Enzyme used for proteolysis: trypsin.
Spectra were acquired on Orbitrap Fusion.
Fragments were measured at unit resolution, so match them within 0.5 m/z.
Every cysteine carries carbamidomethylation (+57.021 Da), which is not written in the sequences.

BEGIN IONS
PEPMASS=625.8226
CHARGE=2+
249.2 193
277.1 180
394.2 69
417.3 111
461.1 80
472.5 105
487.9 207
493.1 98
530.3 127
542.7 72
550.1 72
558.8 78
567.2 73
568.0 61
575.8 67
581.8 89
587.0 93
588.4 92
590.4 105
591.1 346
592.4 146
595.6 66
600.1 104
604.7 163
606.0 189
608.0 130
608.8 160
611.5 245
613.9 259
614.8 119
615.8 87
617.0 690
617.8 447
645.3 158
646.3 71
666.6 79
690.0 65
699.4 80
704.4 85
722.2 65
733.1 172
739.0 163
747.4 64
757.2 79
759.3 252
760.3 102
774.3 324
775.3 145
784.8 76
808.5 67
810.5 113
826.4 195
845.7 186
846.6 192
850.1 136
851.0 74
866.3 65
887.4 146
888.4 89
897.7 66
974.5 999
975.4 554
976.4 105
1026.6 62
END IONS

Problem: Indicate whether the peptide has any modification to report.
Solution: Modifications to report: none.

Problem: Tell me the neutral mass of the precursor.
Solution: 1249.631 Da; that is (m/z − 1.00728) times 2.

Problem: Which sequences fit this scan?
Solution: YISLEDLQNR
Match probability: 99%

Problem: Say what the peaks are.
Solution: 417.3 is y3; 530.3 is y4; 645.3 is y5; 774.3 is y6; 887.4 is y7; 974.5 is y8; 487.9 is y8++; 277.1 is b2; 588.4 is b5-H2O; 249.2 is a2; 617.0 is precursor-H2O++; 646.3 is y5 M+1; 775.3 is y6 M+1; 888.4 is y7 M+1; 975.4 is y8 M+1

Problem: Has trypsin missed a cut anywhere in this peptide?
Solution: No missed cleavages.

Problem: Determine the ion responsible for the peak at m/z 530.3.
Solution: m/z 530.3 corresponds to y4, i.e. the last 4 residues (LQNR), charge 1+.

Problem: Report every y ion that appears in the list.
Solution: y3, y4, y5, y6, y7 and y8.

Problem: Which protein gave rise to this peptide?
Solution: methionine--tRNA ligase (KP509_08G035400, A0A8T2UFG6), residues 683 to 692.